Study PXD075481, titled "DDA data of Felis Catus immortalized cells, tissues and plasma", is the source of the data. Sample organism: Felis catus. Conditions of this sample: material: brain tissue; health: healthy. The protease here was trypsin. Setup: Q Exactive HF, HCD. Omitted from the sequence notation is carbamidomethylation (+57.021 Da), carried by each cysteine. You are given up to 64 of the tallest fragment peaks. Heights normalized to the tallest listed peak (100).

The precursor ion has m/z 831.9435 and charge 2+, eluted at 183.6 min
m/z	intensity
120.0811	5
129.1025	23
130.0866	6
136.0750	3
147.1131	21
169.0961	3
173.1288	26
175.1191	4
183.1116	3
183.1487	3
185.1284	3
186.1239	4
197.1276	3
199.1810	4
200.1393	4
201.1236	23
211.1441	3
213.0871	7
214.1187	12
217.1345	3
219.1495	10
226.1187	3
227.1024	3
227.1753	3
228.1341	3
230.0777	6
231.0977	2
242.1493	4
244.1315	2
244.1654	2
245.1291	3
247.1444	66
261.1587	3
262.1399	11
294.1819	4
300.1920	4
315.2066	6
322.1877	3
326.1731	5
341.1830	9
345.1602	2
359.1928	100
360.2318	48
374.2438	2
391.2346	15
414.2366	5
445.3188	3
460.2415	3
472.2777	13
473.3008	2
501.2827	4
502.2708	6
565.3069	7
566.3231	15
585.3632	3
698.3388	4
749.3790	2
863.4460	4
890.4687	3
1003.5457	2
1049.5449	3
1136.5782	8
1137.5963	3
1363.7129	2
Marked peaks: {"y1 +K": 147.1131, "y2 +F": 294.1819, "y3 +P": 391.2346, "y7": 863.4460, "y9 +SV": 1049.5449, "y10 +S": 1136.5782, "y12 +NI": 1363.7129, "b2 +TV": 201.1236, "b3 +V": 300.1920, "b4 +N": 414.2366, "y1-H2O": 129.1025, "y1-NH3": 130.0866, "y4-H2O": 501.2827, "y4-NH3": 502.2708, "b2-H2O": 183.1116, "a2": 173.1288, "int CAL": 345.1602, "imm. F": 120.0811}
Peptide call: TVVNISSVCALQPFK
How sure: 99%
Other contenders: n/a
Modifications: only the fixed ones
Formula: C74H123N19O22S
Calculated monoisotopic mass: 1661.8811 Da
Mass error: -5.2 ppm
Intensity explained: 28%
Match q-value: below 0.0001
Taxon: Felis catus
Observed mass: 1661.872 Da